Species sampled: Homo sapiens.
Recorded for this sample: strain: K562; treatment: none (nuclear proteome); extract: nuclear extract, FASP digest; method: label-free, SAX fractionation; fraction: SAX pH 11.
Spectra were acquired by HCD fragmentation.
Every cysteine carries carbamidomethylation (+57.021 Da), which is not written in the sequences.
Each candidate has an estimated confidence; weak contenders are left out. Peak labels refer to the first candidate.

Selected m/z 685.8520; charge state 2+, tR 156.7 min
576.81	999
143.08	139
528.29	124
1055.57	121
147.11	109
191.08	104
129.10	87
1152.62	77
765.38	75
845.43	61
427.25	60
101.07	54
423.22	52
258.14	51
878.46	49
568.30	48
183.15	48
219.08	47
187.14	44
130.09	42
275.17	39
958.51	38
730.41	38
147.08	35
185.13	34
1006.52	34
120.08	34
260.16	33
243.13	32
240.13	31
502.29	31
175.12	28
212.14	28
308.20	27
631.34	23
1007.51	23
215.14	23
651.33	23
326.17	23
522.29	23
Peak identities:
- 101.07: immonium Q
- 129.10: y1-H2O
- 130.09: y1-NH3
- 147.11: y1
- 191.08: a2
- 219.08: b2
- 258.14: y2-NH3
- 275.17: y2
- 308.20: int(PPL)
- 326.17: int(PLD)
- 423.22: y7++
- 502.29: y4
- 522.29: int(PPLDV)
- 528.29: y9++
- 568.30: y10-NH3++
- 576.81: y10++
- 631.34: y5
- 730.41: y6
- 845.43: y7
- 958.51: y8
- 1055.57: y9
- 1152.62: y10
Best match: SMPPLDVENIQK - 0.99
PTMs: none
Share of listed intensity explained: 74%
Protein: Lamina-associated polypeptide 2, isoform alpha (TMPO, P42166)
Location: 399-410
Species: Homo sapiens